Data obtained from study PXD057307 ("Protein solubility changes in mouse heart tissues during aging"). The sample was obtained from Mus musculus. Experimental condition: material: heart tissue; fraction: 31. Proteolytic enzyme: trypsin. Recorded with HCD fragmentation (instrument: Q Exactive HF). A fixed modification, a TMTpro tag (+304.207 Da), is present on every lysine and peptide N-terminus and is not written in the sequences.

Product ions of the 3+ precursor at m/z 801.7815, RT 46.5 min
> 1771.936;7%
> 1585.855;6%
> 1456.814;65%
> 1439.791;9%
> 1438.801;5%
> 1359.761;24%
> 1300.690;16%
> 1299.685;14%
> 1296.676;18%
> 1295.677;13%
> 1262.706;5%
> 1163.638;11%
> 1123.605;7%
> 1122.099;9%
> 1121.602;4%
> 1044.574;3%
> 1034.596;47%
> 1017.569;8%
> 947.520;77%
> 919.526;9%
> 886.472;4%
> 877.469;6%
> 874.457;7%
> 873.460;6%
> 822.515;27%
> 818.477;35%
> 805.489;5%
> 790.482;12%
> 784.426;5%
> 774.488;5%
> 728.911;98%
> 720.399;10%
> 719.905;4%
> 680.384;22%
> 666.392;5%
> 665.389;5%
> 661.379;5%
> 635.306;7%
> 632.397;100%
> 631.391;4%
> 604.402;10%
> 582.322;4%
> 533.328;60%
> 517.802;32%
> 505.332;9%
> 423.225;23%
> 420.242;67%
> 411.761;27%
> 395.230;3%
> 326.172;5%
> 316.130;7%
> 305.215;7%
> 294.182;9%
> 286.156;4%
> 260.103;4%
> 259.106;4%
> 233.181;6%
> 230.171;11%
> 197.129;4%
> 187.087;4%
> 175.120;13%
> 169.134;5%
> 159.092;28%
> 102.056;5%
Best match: DIVWEPPVEPDNTKR
Assignment confidence: 99%
Competing matches: none
Modifications: only the fixed ones | Formula: C96[13C]14H173N23[15N]4O32 | Monoisotopic mass: 2402.3091 Da | Precursor error: +5.6 ppm | Explained intensity: 86% | Precursor neutral mass: 2402.323 Da
Matched peaks:
632.397  b3
728.911  y10++
947.520  b5
420.242  b1
1456.814  y10
533.328  b2
1034.596  y6
818.477  b4
517.802  y6++
159.092  imm(W)
822.515  y4
411.761  y4++
1359.761  y9
423.225  int EPPV
680.384  y9++
175.120  y1
790.482  a4
1163.638  y7
604.402  a3
720.399  y10-NH3++
294.182  int PPV
505.332  a2
919.526  y5-H2O
1439.791  y10-NH3
1017.569  y6-NH3
635.306  int PPVEPD
316.130  int WE
1771.936  y12
305.215  tag ion
1585.855  y11
877.469  y12-H2O++
1262.706  y8
169.134  int PV-CO
326.172  int PVE
102.056  imm(E)
784.426  y11-H2O++
805.489  y4-NH3
1438.801  y10-H2O
719.905  y10-H2O++
286.156  int VW
197.129  int PV
582.322  y7++
886.472  y12++
1044.574  b6